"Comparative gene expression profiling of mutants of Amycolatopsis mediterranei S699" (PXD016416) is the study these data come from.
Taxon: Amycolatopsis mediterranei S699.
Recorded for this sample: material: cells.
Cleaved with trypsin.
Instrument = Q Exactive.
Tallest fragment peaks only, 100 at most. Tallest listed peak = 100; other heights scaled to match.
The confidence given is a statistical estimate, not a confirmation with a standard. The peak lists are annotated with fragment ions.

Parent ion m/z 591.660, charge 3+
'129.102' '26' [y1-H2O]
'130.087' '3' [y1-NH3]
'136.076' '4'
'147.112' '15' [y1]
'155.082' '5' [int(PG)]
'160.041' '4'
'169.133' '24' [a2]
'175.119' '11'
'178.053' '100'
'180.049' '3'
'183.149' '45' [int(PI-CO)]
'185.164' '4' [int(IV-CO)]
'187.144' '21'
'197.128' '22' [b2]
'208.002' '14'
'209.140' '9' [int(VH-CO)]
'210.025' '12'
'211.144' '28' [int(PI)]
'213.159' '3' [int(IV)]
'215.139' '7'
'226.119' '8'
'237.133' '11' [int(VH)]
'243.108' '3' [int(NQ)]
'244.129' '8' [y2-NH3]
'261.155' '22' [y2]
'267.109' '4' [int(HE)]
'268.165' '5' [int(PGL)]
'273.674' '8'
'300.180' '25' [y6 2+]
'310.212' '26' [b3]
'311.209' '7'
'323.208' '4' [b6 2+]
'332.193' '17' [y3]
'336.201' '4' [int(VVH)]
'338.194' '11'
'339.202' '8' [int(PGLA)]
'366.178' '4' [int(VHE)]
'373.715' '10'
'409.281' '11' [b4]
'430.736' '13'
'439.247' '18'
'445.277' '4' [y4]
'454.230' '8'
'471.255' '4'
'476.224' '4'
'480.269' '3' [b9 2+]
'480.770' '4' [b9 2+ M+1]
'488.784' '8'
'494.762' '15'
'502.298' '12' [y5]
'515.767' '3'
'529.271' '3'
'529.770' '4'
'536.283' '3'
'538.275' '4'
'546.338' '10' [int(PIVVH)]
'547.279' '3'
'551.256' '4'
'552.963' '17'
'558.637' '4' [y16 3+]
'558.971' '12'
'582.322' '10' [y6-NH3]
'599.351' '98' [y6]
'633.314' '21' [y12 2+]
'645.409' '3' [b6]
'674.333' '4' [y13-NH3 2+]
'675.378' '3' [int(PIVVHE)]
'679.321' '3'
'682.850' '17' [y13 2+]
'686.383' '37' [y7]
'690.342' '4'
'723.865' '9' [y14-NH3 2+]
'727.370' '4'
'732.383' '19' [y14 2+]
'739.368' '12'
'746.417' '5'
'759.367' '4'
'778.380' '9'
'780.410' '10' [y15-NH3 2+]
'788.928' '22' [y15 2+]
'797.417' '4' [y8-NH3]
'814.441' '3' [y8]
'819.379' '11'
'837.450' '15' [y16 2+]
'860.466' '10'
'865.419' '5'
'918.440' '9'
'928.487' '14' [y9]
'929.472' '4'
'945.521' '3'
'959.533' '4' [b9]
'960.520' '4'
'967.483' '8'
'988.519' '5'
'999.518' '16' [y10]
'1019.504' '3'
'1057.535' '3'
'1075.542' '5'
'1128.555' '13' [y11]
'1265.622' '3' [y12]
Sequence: VPIVVHEANQSPGLANK
Reliability: 99%
Not ruled out: none
Modified residues: none | Formula: C78H129N23O24 | Monoisotopic mass: 1771.9581 Da | Matched intensity: 61% | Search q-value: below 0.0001 | Organism: Amycolatopsis mediterranei | Measured neutral mass: 1771.958 Da | Residues the ladder does not order: none